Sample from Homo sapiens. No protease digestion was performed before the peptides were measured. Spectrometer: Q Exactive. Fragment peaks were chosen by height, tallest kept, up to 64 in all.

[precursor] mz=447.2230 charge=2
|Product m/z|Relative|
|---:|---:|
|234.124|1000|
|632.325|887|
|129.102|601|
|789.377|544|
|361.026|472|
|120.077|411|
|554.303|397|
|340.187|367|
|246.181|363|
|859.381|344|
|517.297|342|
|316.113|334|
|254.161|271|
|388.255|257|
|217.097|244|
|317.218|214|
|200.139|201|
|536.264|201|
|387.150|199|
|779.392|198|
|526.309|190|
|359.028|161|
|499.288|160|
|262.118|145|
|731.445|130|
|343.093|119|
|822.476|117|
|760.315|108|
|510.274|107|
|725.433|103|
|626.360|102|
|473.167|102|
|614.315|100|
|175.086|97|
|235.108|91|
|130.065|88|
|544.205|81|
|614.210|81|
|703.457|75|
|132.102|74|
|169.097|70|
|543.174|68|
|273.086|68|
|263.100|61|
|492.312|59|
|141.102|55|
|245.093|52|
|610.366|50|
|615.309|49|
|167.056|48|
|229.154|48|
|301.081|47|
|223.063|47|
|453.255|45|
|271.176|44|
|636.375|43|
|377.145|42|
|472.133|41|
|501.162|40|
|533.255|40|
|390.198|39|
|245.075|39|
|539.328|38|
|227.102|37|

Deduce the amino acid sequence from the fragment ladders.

The precursor m/z of 447.2230 at charge 2+ translates to a neutral mass of 892.431 Da.

y series, read from the C-terminus, starting from water plus a proton (19.018):
y2 246.181: +227.163 = a gap that could be K + V
y3 317.218: +71.037 = A
y4 388.255: +71.037 = A
y5 517.297: +129.042 = E
y6 632.325: +115.028 = D
y7 779.392: +147.067 = F
Going from the last y ion to the whole peptide (MH+): 114.05 = N

b series, reading in from the N-terminus, initial value a proton (1.007):
b2 262.118: +261.111 = a gap that could be F + N
b3 377.145: +115.027 = D

Together the steps give NFDEAA{227.163}, with each open stretch written as its mass.

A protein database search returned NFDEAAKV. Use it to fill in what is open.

The gap of 227.163 is KV, calculated 227.163.
The peptide's calculated mass is 892.429 Da.

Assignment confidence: very strong, 99%
Peak assignments: {"234.12": "a(2)", "632.33": "y(6)", "246.18": "y(2)", "517.30": "y(5)", "316.11": "DEA internal", "388.26": "y(4)", "317.22": "y(3)", "387.15": "DEAA internal", "779.39": "y(7)", "499.29": "y(5)-H2O", "262.12": "b(2)", "614.32": "y(6)-H2O", "245.09": "b(2)-NH3", "229.15": "y(2)-NH3", "271.18": "AAK internal", "377.15": "b(3)", "390.20": "y(7)++"}